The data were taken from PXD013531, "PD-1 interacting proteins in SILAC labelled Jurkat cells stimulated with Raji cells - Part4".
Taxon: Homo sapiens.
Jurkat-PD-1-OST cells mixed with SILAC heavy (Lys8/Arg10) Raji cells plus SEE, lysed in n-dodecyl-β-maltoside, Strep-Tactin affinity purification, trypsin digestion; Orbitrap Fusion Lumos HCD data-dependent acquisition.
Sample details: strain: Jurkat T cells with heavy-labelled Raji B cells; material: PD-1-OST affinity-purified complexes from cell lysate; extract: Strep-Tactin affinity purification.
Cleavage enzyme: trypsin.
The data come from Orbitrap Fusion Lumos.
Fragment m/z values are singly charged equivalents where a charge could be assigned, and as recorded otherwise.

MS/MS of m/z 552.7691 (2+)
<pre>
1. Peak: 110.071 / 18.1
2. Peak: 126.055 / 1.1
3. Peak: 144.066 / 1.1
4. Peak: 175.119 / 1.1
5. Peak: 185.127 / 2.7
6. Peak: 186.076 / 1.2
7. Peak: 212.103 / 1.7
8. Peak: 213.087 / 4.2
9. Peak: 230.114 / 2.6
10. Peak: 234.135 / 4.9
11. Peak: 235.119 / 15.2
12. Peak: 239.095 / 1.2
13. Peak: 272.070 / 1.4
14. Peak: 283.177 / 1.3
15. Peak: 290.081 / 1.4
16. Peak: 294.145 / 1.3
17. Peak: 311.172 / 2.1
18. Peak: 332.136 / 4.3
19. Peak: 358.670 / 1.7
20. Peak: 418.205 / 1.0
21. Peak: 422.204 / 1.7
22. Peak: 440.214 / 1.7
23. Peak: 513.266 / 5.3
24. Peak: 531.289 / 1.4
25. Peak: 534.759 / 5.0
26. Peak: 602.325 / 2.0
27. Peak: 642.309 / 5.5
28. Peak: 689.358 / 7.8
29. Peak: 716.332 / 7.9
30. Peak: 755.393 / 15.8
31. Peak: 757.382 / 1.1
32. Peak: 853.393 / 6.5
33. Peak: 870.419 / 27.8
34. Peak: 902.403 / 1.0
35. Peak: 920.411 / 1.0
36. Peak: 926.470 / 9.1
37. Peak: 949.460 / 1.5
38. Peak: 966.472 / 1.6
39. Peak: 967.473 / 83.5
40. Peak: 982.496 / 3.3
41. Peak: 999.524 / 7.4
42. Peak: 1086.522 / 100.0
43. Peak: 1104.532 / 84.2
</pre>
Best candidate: HPDIEAQER[+10.0083] (99%)
Mods: a heavy SILAC label on R9; Calculated mass: 1103.5235 Da; Error: +0.1 ppm; Cleavages seen: 6 of 8; Protein match: Lanosterol synthase (LSS, P48449); Position in protein: 664-672; Taxon: Homo sapiens; Order not fixed by the main ion series: A6-E8
Fragment ions:
H immonium	110.071
y(1)	185.127
internal-PD	213.087
b(2)	235.119
b(3)-H2O	332.136
y(4)	513.266
y(5)	642.309
y(6)	755.393
y(7)-NH3	853.393
y(7)	870.419
b(8)-H2O	902.403
b(8)	920.411
y(8)-H2O	949.460
y(8)	967.473
p	1104.532